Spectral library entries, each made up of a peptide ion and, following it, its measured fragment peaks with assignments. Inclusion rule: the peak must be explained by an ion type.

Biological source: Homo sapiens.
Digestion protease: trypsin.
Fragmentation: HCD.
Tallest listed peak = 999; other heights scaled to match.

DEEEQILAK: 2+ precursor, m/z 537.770
<peaks>
129.102[156] "y(1)-H2O",
130.086[118] "y(1)-NH3",
147.113[222] "y(1)",
200.140[81] "y(2)-H2O",
201.123[25] "y(2)-NH3",
217.082[999] "a(2)",
218.150[383] "y(2)",
227.066[42] "b(2)-H2O",
227.176[28] "internal IL",
240.098[58] "internal EQ-H2O",
241.082[160] "internal EE-H2O",
242.150[22] "internal QI",
245.077[461] "b(2)",
258.108[78] "internal EQ",
259.092[65] "internal EE",
331.234[392] "y(3)",
353.181[92] "internal EQI-H2O",
356.109[38] "b(3)-H2O",
369.141[235] "internal EEQ-H2O",
371.192[56] "internal EQI",
374.119[66] "b(3)",
387.151[99] "internal EEQ",
444.318[207] "y(4)",
485.152[23] "b(4)-H2O",
500.236[67] "internal EEQI",
503.163[24] "b(4)",
555.354[114] "y(5)-NH3",
572.381[131] "y(5)",
683.410[86] "y(6)-H2O",
701.419[286] "y(6)",
812.452[90] "y(7)-H2O",
830.461[420] "y(7)",
941.490[37] "y(8)-H2O"
</peaks>
Confidence: very strong, 99%